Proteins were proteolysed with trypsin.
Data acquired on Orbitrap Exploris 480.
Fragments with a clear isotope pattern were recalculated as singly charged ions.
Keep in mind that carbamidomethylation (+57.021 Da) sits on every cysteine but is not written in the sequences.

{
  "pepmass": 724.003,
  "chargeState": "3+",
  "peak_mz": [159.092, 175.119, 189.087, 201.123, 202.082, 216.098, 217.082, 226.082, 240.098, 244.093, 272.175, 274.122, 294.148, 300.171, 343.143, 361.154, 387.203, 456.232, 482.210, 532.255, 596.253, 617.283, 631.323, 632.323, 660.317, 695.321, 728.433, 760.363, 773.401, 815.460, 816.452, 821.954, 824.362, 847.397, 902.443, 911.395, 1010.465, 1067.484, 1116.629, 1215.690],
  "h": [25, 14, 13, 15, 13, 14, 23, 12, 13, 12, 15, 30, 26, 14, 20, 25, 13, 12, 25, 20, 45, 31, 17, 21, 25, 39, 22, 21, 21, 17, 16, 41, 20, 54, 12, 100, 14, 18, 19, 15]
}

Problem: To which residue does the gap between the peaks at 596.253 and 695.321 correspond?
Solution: That is a gap of 99.068, so it matches valine (V) (residue mass 99.068).

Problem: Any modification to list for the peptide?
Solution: Yes. Mods: oxidation on M18.

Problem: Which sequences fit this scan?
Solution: LCSLWLENSGVSEVNGMM[+15.9949]K
Conf.: fairly high, 90%
Other contenders: LCSLWLENSGVSEVNGM[+15.9949]MK (very low, 10%)

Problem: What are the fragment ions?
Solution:
159.092 immonium W
189.087 internal-SE-CO
201.123 internal-SL
202.082 internal-NS
216.098 internal-EN-CO
217.082 internal-SE
226.082 internal-EN-H2O
244.093 internal-EN
272.175 internal-LW-CO
274.122 b2
294.148 y2
300.171 internal-LW
343.143 b3-H2O
361.154 b3
387.203 internal-SLW
456.232 b4-H2O
482.210 y4
532.255 y5-CH4SO
596.253 y5
631.323 y6-CH4SO
632.323 a5
660.317 b5
695.321 y6
760.363 y7-CH4SO
773.401 b6
824.362 y7
847.397 y8-CH4SO
902.443 b7
911.395 y8
1010.465 y9
1067.484 y10

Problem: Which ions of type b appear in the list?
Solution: b2, b3, b5, b6 and b7.

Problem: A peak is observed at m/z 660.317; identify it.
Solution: The peak at m/z 660.317 belongs to b5, i.e. the first 5 residues (LCSLW), charge 1+.

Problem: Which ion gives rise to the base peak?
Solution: At m/z 911.395: y8, corresponding to the last 8 residues (SEVNGMMK), charge 1+.